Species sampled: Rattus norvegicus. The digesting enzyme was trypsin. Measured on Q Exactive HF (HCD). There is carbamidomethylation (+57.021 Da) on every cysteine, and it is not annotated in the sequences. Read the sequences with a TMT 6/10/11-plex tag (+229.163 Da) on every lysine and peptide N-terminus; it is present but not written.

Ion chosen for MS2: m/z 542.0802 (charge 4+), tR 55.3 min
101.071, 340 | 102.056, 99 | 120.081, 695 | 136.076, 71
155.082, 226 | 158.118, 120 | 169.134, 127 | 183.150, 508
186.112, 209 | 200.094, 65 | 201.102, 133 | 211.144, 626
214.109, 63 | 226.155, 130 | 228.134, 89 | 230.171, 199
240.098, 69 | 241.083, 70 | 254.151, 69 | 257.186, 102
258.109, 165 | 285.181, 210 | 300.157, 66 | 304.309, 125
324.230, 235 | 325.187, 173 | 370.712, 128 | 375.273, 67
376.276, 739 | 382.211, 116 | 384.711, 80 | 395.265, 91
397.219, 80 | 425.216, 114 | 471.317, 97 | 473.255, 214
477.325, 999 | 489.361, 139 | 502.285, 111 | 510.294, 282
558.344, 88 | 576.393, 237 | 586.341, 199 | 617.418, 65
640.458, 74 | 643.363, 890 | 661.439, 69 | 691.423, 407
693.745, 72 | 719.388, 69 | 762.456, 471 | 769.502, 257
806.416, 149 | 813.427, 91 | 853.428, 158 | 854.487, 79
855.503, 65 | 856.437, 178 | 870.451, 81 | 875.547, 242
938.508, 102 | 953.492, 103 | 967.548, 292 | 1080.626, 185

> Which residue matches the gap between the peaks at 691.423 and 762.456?
Spacing 71.033 -> alanine (A), residue mass 71.037.

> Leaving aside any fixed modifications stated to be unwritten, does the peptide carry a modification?
No, none.

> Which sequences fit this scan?
EGGLGPLNIPLLADVTK, probability 0.99

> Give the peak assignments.
* 477.325 = y2
* 643.363 = b5
* 376.276 = y1
* 762.456 = y5
* 691.423 = y4
* 967.548 = b8
* 510.294 = int(PLLAD)
* 875.547 = y6
* 576.393 = y3
* 324.230 = int(IPL)
* 473.255 = b3
* 230.171 = tag ion
* 586.341 = b4
* 1080.626 = b9
* 325.187 = int(PLN)
* 382.211 = int(GPLN)
* 102.056 = immonium E
* 395.265 = int(PLLA)
* 228.134 = int(GGL)
* 558.344 = a4
* 300.157 = int(LAD)

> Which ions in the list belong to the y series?
y1, y2, y3, y4, y5 and y6.

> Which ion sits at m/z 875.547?
The signal at m/z 875.547 is annotated y6: the last 6 residues (LADVTK), charge 1+.

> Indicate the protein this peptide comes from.
Peroxiredoxin-2 (Prdx2, P35704), residues 93 to 109 (shared; other genes: 1).